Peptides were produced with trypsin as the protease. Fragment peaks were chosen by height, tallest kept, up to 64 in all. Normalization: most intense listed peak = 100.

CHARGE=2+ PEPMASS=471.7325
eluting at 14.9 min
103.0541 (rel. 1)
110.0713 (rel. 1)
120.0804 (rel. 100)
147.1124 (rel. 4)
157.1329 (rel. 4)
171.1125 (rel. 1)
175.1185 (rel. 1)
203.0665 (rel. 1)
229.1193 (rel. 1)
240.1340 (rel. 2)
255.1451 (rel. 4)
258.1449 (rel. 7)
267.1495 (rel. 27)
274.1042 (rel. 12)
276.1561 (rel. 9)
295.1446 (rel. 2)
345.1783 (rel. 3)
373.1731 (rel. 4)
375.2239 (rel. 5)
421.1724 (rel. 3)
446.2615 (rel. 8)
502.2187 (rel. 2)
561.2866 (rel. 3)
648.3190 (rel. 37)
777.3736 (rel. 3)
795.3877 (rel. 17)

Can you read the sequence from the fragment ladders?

The precursor has m/z 471.7325 and charge 2+, which gives a neutral mass of 941.450 Da.

Reading from the C-terminal end, the y series starts at water plus a proton (19.018):
y1 147.1124: +128.0946 = K
y2 276.1561: +129.0437 = E
y3 375.2239: +99.0678 = V
y4 446.2615: +71.0376 = A
y5 561.2866: +115.0251 = D
y6 648.3190: +87.0324 = S
y7 795.3877: +147.0687 = F
From the last y ion to the intact peptide (MH+): 147.07 = F

Peptide match FFSDAVEK; calc. mass 941.449 Da.

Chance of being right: 99%
Interpreted peaks:
imm F 120.0804
y1 147.1124
int(AV) 171.1125
int(SD) 203.0665
int(VE) 229.1193
y2-H2O 258.1449
a2 267.1495
int(SDA) 274.1042
y2 276.1561
b2 295.1446
int(SDAV) 373.1731
y3 375.2239
int(FSDA) 421.1724
y4 446.2615
y5 561.2866
y6 648.3190
y7-H2O 777.3736
y7 795.3877